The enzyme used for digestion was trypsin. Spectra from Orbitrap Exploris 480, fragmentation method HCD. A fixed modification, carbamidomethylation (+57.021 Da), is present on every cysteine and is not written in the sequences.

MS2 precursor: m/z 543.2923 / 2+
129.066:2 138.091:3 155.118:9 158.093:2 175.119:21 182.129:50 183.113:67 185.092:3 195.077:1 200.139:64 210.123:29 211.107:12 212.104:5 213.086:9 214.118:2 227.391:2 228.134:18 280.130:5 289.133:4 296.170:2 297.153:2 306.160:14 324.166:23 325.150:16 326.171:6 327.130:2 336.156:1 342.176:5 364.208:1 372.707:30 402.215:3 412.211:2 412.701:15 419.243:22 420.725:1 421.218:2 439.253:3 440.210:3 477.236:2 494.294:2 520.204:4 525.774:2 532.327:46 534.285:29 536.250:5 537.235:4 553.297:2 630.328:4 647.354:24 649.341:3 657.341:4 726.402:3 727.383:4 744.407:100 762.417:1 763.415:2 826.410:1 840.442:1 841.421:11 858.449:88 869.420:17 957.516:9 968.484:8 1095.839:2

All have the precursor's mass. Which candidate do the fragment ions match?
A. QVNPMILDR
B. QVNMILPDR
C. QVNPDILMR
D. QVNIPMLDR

C, i.e. QVNPDILMR. b and y ion matches: 8 for A, 7 for B, 11 for C and 7 for D.

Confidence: confident, 99%
Peak assignments: 744.41 is y6; 858.45 is y7; 200.14 is a2; 532.33 is y4; 372.71 is y6²⁺; 534.29 is precursor-H2O²⁺; 210.12 is b2-H2O; 647.35 is y5; 324.17 is b3-H2O; 419.24 is y3; 175.12 is y1; 228.13 is b2; 325.15 is b3-NH3; 306.16 is y2; 211.11 is b2-NH3; 841.42 is y7-NH3; 957.52 is y8; 213.09 is internal PD; 326.17 is internal PDI; 212.10 is internal NP; 342.18 is b3; 536.25 is b5-H2O; 727.38 is y6-NH3; 537.24 is b5-NH3; 630.33 is y5-NH3; 289.13 is y2-NH3; 185.09 is internal PD-CO; 726.40 is y6-H2O; 402.22 is y3-NH3; 439.25 is internal PDIL; 440.21 is internal NPDI; 214.12 is internal VN; 327.13 is internal NPD; 158.09 is y1-NH3; 421.22 is b4-H2O; 762.42 is b7-H2O; 840.44 is y7-H2O; 420.73 is y7-H2O²⁺